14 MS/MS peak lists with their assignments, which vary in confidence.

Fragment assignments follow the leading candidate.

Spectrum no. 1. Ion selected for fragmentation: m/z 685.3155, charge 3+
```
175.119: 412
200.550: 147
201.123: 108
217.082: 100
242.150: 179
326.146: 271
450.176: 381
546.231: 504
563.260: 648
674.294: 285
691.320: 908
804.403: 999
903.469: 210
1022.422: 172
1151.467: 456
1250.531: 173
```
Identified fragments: y1+ +R 175.119, y3+ +C[+57.0215]D 450.176, y4+ +L 563.260, y5+ +Q 691.320, y6+ +L 804.403, y7+ +V 903.469, b4+ 546.231, b8+ 1022.422, b9+ +E 1151.467, b10+ +V 1250.531, y5-NH3+ 674.294, internal SE 217.082, internal LQ 242.150
Peptide: TSH[+57.0215]YPYSEEVLQLC[+57.0215]DR - unlikely, 25%; [+57.0215]-TSHYPYSEEVLQLC[+57.0215]DR - unlikely, 10%; TSHYPYSE[+57.0215]EVLQLC[+57.0215]DR - unlikely, 5%
Too few site-determining ions to place the modification firmly.

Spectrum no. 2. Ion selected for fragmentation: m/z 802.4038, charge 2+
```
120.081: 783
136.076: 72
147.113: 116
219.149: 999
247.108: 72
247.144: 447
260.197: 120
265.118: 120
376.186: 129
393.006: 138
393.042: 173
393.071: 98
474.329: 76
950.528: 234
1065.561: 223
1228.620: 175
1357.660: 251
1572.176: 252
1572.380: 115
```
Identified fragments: y1+ +K 147.113, y2+ +L 260.197, y4+ +TI 474.329, y9+ 950.528, y10+ +D 1065.561, y11+ +Y 1228.620, y12+ +E 1357.660, b2+ +FV 247.144, b3+ +E 376.186, a2+ 219.149, imm(F) 120.081, imm(Y) 136.076
Peptide: FVEYDGGNTFTILK - confident, 99%

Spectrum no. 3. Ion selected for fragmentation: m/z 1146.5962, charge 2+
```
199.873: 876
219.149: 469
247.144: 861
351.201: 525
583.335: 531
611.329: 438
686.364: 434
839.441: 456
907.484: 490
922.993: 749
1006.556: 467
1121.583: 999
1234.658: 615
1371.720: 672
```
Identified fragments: y3+ +GFK 351.201, y8+ 907.484, y9+ +V 1006.556, y10+ +D 1121.583, y11+ +I 1234.658, y12+ +H 1371.720, y12++ 686.364, y16++ 922.993, internal VF-CO 219.149, internal VF 247.144
Peptide: GSM[+15.9949]RVFVQHIDVLENSLGFK - probable, 90%

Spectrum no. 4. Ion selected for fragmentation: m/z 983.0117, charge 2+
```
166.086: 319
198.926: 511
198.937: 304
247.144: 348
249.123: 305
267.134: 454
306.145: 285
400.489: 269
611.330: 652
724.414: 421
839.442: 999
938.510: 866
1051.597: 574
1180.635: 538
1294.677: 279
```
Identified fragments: y1+ +F 166.086, y2+ +T 267.134, b2+ +VF 247.144, b5+ +VQH 611.330, b6+ +I 724.414, b7+ +D 839.442, b8+ +V 938.510, b9+ +L 1051.597, b10+ +E 1180.635, b11+ +N 1294.677, y2-H2O+ 249.123, internal GFT 306.145
Peptide: VFVQHIDVLENSLGFTF - confident, 99%

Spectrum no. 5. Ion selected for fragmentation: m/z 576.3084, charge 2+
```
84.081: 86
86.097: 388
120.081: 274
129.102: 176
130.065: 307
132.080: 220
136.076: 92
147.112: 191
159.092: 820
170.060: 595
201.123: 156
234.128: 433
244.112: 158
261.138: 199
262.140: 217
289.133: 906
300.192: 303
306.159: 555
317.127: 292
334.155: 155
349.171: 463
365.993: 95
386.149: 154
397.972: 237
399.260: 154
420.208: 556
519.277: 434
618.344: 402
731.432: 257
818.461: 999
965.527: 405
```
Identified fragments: y1+ +K 147.112, y2+ +D 262.140, y3+ +S 349.171, y4+ +A 420.208, y5+ +V 519.277, y6+ +V 618.344, y7+ +I 731.432, y8+ +S 818.461, y9+ +F 965.527, b2+ +WF 334.155, y1-H2O+ 129.102, a2+ 306.159, internal SI 201.123, internal SIV 300.192, internal SIVV 399.260, imm(K-NH3) 84.081, imm(L/I) 86.097, imm(F) 120.081, imm(W) 159.092
Peptide: WFSIVVASDK - confident, 99%

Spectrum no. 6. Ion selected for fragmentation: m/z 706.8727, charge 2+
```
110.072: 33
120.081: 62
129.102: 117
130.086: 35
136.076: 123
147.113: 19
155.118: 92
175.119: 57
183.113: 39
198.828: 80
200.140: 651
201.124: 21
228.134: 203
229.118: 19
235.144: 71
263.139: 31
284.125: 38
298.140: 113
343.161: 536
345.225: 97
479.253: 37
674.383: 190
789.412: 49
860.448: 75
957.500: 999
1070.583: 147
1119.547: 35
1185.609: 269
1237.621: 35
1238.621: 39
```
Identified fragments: y1+ +R 175.119, y3+ +GL 345.225, y6+ +TVE 674.383, y7+ +D 789.412, y8+ +A 860.448, y9+ +P 957.500, y9++ 479.253, y10+ +L 1070.583, y11+ +D 1185.609, b2+ +[+57.0215]-GI 228.134, b3+ +D 343.161, b12+ 1238.621, a2+ 200.140, internal TV-H2O 183.113, internal TV 201.124, internal ID 229.118, internal PAD 284.125
Peptide: [+57.0215]-GIDLPADTVEGLR - likely, 65%

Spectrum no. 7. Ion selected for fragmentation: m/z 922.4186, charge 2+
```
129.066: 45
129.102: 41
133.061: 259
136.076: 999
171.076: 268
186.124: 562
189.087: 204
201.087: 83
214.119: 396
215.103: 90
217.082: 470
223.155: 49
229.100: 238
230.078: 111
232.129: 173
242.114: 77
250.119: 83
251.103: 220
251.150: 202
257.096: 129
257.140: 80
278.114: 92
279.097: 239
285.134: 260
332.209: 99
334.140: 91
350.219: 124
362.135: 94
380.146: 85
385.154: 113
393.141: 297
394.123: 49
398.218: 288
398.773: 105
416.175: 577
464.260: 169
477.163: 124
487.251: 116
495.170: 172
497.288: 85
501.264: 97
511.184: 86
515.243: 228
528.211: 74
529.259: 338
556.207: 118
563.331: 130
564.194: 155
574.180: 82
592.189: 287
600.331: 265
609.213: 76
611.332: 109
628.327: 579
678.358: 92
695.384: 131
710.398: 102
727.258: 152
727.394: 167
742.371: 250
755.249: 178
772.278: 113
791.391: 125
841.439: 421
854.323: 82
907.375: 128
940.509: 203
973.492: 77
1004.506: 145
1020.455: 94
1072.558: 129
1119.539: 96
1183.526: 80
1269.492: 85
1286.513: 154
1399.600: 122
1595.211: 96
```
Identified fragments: y1+ +N 133.061, y2+ +V 232.129, y6+ 695.384, y8+ +MF 973.492, y8++ 487.251, y9+ +V 1072.558, b2+ +TD 217.082, b3+ +Y 380.146, b4+ +D 495.170, b5+ +N 609.213, b6+ +Y 772.278, b10+ 1286.513, b11+ +L 1399.600, y2-H2O+ 214.119, y2-NH3+ 215.103, y6-NH3+ 678.358, b3-H2O+ 362.135, b4-H2O+ 477.163, b5-NH3+ 592.189, b6-NH3+ 755.249, b7-NH3+ 854.323, b10-NH3+ 1269.492, a2+ 189.087, internal HLV 350.219, internal YDN 393.141, internal DYD 394.123, internal FHL 398.218, internal MFH 416.175, internal HLVN 464.260, internal FHLV 497.288, internal VMFH 515.243, internal MFHL 529.259, internal YDNY 556.207, imm(Y) 136.076
Peptide: TDYDNYVMFHLVNVN - confident, 99%

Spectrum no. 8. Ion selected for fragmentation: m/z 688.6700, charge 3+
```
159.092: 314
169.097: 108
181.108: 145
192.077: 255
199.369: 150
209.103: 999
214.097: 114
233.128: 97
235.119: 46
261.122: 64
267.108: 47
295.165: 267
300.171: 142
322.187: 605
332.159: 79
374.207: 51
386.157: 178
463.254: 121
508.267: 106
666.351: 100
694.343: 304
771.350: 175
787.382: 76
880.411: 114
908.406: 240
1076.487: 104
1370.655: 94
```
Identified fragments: y2+ +YL 295.165, y4+ +PA 463.254, y11+ 1370.655, b2+ +AH 209.103, b3+ +L 322.187, b4+ +W 508.267, b5+ +W 694.343, a2+ 181.108, a5+ 666.351, internal PA 169.097, internal PY-CO 233.128, internal HP 235.119, internal PY 261.122, internal HE 267.108, internal LW 300.171, internal PAY 332.159, internal PYL 374.207, internal PYLMHE 771.350, imm(W) 159.092
Peptide: AHLWWPYLMHEHPAYL - probable, 90%

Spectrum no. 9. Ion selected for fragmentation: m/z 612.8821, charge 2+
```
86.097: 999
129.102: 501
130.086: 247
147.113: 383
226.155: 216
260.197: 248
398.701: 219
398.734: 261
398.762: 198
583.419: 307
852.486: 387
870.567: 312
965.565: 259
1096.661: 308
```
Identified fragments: y1+ +K 147.113, y2+ +I 260.197, y10+ 1096.661, b9+ 965.565, y1-H2O+ 129.102, y1-NH3+ 130.086, imm(L/I) 86.097
Peptide: KVLIVEPEGIK - probable, 90%

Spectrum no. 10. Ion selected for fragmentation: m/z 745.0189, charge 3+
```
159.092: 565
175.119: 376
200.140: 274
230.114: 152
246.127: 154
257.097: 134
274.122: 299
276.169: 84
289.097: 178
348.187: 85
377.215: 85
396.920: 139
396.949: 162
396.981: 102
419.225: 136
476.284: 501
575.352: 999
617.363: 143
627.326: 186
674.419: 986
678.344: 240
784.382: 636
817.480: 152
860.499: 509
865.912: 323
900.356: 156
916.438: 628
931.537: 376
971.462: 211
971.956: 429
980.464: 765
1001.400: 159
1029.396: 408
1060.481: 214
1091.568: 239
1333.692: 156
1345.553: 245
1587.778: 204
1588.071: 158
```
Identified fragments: y1+ +R 175.119, y2+ +T 276.169, y3+ +T 377.215, y4+ +V 476.284, y5+ +V 575.352, y6+ +V 674.419, y7+ +W 860.499, y8+ +A 931.537, y9+ +C[+57.0215] 1091.568, y11+ +EI 1333.692, y13++ +PD[+21.9819] 784.382, y14++ +Y 865.912, y15++ +T 916.438, y16++ +Q 980.464, y17++ +C[+57.0215] 1060.481, b2+ +IC[+57.0215] 274.122, b7+ 900.356, b8+ +E 1029.396, y16-H2O++ 971.462, y16-NH3++ 971.956, a2+ 246.127, a8+ 1001.400, internal QT 230.114, internal C[+57.0215]Q 289.097, imm(W) 159.092
Peptide: IC[+57.0215]QTYPDEIC[+57.0215]AWVVVTTR plus a sodium ion in place of a proton (+21.982 Da), site not determined - probable, 90%

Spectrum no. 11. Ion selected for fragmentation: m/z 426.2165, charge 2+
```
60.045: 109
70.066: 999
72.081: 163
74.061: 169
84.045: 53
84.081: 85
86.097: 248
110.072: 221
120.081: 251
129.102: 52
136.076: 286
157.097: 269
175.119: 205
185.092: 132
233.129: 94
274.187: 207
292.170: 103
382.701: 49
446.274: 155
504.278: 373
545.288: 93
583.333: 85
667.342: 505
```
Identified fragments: y1+ +R 175.119, y2+ +V 274.187, y4+ +TE 504.278, y5+ +Y 667.342, y6++ +P 382.701, b2+ +SP 185.092, a1+ 60.045, a2+ 157.097, imm(P) 70.066, imm(V) 72.081, imm(T) 74.061, imm(E-H2O) 84.045, imm(Y) 136.076
Peptide: SPYTEVR - confident, 99%

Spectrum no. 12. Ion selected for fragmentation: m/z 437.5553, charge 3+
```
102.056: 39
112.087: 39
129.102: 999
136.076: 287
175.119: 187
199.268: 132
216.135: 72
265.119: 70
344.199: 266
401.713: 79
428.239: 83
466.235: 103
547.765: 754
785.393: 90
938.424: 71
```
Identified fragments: y1+ +R 175.119, y5++ 344.199, y6++ +D 401.713, y7++ +E 466.235, y8++ +Y 547.765, b2+ +SK 216.135, y3-NH3+ 428.239, y6-NH3+ 785.393, imm(E) 102.056, imm(R-NH3) 112.087, imm(Y) 136.076
Peptide: SKYEDEINRR at M+1 - confident, 99%

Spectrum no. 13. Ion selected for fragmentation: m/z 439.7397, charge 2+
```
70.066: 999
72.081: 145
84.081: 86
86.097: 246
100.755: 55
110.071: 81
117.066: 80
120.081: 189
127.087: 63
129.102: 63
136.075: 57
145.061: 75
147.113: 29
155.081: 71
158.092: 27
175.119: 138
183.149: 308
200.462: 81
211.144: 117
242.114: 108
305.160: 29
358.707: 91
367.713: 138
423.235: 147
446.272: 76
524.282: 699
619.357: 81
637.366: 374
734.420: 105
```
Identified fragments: y1+ +R 175.119, y3+ +TF 423.235, y4+ +T 524.282, y5+ +L 637.366, y6+ +P 734.420, y6++ 367.713, b2+ +SG 145.061, b3+ +P 242.114, y1-NH3+ 158.092, y2-NH3+ 305.160, y5-H2O+ 619.357, y6-H2O++ 358.707, a2+ 117.066, internal GP-CO 127.087, internal GP 155.081, internal PL-CO 183.149, internal PL 211.144, imm(P) 70.066, imm(L/I) 86.097, imm(F) 120.081
Peptide: SGPLTTFR - confident, 99%

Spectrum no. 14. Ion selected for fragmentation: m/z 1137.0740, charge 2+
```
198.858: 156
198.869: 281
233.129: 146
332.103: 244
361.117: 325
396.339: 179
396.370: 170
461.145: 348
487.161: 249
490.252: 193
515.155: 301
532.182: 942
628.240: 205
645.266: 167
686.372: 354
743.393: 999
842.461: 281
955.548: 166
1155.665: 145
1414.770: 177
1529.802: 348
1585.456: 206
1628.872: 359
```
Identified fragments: y4+ 490.252, y6+ +PV 686.372, y7+ +G 743.393, y8+ +V 842.461, y9+ +L 955.548, y11+ +SL 1155.665, y14+ +TGT 1414.770, y15+ +D 1529.802, y16+ +V 1628.872, b3+ +[+57.0215]-GGC[+57.0215] 332.103, b4+ +E 461.145, b5+ +A 532.182, b6+ +I 645.266, internal C[+57.0215]EA 361.117
Peptide: [+57.0215]-GGC[+57.0215]EAIVDTGTSLLVGPVDEVK - likely, 70%

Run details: organism=Rattus norvegicus. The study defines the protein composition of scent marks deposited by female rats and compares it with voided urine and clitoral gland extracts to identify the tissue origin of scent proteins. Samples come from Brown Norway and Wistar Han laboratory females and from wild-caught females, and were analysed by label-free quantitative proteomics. Proteins were proteolysed with trypsin.